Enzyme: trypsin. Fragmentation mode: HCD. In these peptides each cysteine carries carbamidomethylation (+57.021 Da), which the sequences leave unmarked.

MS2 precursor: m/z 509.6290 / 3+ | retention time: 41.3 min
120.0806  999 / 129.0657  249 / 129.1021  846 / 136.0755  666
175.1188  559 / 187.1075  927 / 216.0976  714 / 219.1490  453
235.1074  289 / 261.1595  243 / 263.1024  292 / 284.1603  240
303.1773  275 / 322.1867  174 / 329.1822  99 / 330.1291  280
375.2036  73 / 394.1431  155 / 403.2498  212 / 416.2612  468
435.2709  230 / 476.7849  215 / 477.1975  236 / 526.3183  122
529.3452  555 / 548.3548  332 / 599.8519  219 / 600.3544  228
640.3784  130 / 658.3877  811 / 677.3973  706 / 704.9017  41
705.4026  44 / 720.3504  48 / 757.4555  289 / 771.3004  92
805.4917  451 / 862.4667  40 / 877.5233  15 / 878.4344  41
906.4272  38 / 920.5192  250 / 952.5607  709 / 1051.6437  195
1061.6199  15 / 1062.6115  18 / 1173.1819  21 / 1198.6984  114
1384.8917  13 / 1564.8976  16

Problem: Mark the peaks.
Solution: y1 175.12 | y2 322.19 | y3 435.27 | y4 548.35 | y5 677.40 | y6 805.49 | y6²⁺ 403.25 | y7 952.56 | y7²⁺ 476.78 | y8²⁺ 526.32 | y9 1198.70 | y9²⁺ 599.85 | b2 216.10 | b3 329.18 | y11-NH3²⁺ 704.90 | internal IF 261.16 | internal NIF 375.20 | imm(F) 120.08 | y9²⁺ 13C 600.35 | y11-NH3²⁺ 13C 705.40

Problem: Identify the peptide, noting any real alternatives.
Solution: TNIFVFKELLFR
Probability correct: 0.99

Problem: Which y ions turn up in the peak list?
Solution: y1, y2, y3, y4, y5, y6, y7, y8 and y9.

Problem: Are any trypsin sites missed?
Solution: 1 missed: after K7.

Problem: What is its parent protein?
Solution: Rap guanine nucleotide exchange factor 6 (RAPGEF6, Q8TEU7), residues 610 to 621.